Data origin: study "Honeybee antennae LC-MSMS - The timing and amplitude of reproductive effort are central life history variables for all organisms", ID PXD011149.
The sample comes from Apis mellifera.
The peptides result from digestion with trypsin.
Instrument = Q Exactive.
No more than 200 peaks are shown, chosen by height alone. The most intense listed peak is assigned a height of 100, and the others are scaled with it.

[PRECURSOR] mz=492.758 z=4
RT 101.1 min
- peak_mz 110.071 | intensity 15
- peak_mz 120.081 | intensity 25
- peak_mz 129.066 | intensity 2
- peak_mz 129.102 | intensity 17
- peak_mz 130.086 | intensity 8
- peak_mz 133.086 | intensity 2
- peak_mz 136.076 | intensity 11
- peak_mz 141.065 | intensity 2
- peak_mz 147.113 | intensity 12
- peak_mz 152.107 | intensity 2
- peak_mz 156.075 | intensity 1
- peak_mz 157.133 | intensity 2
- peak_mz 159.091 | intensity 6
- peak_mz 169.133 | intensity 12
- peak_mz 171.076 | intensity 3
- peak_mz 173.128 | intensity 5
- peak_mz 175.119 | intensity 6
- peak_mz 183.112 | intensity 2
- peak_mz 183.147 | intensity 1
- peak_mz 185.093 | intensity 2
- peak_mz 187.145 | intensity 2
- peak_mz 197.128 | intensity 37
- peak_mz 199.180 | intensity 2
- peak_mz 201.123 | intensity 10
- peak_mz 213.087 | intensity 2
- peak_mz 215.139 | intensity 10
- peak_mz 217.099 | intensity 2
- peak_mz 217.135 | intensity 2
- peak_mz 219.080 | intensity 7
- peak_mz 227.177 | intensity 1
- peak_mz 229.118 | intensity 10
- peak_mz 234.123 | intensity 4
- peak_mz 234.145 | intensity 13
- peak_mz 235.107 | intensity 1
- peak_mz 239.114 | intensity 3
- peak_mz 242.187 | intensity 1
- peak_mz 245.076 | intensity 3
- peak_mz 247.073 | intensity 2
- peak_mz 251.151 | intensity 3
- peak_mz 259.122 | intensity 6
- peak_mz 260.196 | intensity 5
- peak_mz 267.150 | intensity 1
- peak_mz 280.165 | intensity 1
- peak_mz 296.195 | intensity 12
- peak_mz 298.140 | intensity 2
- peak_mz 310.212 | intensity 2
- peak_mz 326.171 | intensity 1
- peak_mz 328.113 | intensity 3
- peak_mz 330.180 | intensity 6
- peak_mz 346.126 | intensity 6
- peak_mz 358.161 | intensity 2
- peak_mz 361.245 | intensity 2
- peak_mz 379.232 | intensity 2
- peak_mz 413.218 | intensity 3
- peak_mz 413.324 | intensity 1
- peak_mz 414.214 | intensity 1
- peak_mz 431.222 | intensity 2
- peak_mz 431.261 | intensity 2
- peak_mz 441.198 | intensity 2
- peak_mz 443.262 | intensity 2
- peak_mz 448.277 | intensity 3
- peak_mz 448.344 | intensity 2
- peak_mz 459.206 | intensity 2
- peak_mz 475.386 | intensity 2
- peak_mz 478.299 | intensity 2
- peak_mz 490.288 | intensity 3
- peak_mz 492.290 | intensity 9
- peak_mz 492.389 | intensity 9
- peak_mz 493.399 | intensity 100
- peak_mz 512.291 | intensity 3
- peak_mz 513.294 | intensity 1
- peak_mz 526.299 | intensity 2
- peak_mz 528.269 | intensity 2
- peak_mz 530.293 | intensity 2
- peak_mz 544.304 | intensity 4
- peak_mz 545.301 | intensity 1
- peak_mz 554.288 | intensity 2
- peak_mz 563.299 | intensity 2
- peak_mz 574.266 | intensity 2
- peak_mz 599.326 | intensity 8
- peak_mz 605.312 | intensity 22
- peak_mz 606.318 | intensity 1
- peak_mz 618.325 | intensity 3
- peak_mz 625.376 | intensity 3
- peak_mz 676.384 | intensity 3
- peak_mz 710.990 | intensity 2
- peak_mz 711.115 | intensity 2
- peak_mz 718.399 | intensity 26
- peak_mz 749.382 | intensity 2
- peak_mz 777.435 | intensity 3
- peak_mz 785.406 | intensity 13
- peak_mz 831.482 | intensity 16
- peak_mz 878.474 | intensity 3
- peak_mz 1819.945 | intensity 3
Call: ELLDMLHTHTTLDTLSK [high]
PTMs: none
Chemical formula: C85H142N22O29S
Calculated monoisotopic mass: 1967.0034 Da
Intensity explained: 18%
Identified fragments: 110.071 imm(H), 129.102 y1-H2O, 130.086 y1-NH3, 147.113 y1, 215.139 a2, 234.145 y2, 330.180 y6-NH3 2+, 431.222 y8-NH3 2+, 448.277 y4, 563.299 y5, 618.325 y11-H2O 2+, 676.384 y6, 749.382 y13 2+, 777.435 y7, 878.474 y8
Likely also present: FSIPVVLLDETLK [z=3] - 235.107 b2, 260.196 y2, 361.245 y3, 490.288 y4, 605.312 y5, 718.399 y6, 831.482 y7